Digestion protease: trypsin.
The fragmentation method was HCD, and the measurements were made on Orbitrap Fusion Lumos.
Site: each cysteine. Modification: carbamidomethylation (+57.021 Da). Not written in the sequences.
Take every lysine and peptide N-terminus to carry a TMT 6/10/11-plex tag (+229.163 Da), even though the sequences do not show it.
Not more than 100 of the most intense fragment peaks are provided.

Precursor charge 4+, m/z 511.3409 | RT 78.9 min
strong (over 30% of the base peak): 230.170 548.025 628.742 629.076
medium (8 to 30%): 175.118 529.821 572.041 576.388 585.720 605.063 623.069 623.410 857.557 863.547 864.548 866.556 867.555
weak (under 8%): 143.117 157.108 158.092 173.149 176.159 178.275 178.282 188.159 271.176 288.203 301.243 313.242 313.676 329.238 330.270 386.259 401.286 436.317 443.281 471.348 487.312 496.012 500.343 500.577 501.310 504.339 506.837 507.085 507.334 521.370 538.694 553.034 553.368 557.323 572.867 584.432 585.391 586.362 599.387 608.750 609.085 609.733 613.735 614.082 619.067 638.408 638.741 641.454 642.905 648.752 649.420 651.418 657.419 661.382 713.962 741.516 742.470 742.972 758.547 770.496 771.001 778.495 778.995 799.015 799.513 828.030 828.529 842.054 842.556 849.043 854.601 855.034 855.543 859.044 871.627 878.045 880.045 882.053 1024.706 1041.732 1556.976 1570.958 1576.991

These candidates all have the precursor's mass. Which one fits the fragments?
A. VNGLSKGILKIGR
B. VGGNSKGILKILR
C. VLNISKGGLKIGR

The answer is B.

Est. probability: 0.99
Peak identities:
y1-H2O	157.108
y1-NH3	158.092
y1	175.118
intact tag	230.170
y2-NH3	271.176
y2	288.203
a1	301.243
b1	329.238
b2	386.259
y3	401.286
y5(2+)	436.317
b3	443.281
y9(3+)	496.012
b6(2+)	501.310
precursor-H2O(4+)	506.837
precursor-NH3(4+)	507.085
precursor-NH3(4+) M+1	507.334
y7(2+)	521.370
b7(2+)	529.821
b10(3+)	548.025
y11(3+)	553.034
y11(3+) M+1	553.368
b4	557.323
y12(3+)	572.041
internal ILK	584.432
b11(3+)	585.720
b8(2+)	586.362
b12(3+)	623.410
internal KGIL	641.454
b9(2+)	642.905
y4-NH3	741.516
y4	758.547
y12-NH3(2+)	849.043
y5-NH3	854.601
y12(2+)	857.557
y5	871.627
y7-NH3	1024.706
y7	1041.732